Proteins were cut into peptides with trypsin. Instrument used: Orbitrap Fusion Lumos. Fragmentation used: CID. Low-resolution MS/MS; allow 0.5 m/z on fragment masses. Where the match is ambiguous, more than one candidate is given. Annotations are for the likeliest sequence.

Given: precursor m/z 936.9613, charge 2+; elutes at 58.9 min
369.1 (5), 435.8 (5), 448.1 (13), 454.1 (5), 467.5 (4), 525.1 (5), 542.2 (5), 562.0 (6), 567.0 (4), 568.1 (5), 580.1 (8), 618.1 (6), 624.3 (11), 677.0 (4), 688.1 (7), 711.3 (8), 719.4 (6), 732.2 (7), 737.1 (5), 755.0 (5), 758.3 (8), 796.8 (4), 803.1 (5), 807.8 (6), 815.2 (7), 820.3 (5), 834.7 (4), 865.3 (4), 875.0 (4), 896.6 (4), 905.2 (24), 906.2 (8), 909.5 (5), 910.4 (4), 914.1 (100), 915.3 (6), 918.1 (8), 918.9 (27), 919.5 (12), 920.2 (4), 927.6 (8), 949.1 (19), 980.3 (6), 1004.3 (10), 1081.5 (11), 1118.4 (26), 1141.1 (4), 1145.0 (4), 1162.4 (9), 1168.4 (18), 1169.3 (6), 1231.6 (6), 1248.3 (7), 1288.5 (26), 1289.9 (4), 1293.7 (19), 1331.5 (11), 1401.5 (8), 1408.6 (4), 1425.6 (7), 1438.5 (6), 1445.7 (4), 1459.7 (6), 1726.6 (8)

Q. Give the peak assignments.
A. y4 448.1, y9 1004.3, y10 +N 1118.4, y11 +L 1231.6, y12 +G 1288.5, y13 +L 1401.5, y14^2 +N 758.3, y15^2 +V 807.8, b13 1425.6, b16 +TEA 1726.6, b4-18 454.1, b5-18 567.0, b5-17 568.1, b6-18 624.3, b9-18 980.3, b13-17 1408.6

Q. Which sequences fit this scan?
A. EEVNLGLNEEQAVTEAK
Match probability: 99%
Not ruled out: none